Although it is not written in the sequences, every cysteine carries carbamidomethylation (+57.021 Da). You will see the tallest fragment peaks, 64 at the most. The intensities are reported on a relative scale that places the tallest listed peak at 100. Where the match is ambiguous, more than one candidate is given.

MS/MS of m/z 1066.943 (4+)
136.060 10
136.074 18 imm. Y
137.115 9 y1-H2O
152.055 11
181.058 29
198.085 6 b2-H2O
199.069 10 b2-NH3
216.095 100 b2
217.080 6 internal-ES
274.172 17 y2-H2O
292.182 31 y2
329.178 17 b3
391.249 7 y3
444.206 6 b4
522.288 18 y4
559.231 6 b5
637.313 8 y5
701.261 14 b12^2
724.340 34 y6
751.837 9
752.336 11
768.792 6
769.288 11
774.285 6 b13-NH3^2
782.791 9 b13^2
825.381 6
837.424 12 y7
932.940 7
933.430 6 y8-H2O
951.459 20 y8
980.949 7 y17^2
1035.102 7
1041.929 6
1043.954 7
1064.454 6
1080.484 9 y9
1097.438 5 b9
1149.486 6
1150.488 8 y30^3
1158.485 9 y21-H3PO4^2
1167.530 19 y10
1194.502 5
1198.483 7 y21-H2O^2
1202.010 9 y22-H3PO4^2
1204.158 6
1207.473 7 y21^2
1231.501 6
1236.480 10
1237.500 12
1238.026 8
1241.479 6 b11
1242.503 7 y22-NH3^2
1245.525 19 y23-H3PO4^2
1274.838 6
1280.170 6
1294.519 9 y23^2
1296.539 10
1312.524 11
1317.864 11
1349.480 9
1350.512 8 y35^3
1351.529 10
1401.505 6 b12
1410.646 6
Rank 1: SQLDDCPR(+10.01)DSGCYISSGNS(+79.97)DNGK(+8.01)EDLESENLSDMVHK(+8.01) (confidence 0.55); or SQLDDCPR(+10.01)DSGCYISS(+79.97)GNSDNGK(+8.01)EDLESENLSDMVHK(+8.01) (confidence 0.35); or SQLDDCPR(+10.01)DSGCYIS(+79.97)SGNSDNGK(+8.01)EDLESENLSDMVHK(+8.01) (confidence 0.10)
Same sequence; the site is what is uncertain.
Species: Homo sapiens

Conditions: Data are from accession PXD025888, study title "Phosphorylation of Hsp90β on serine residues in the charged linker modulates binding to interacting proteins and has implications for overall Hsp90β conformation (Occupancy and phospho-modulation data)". organism=Homo sapiens. The mass spectrometer used for acquisition was Orbitrap Fusion.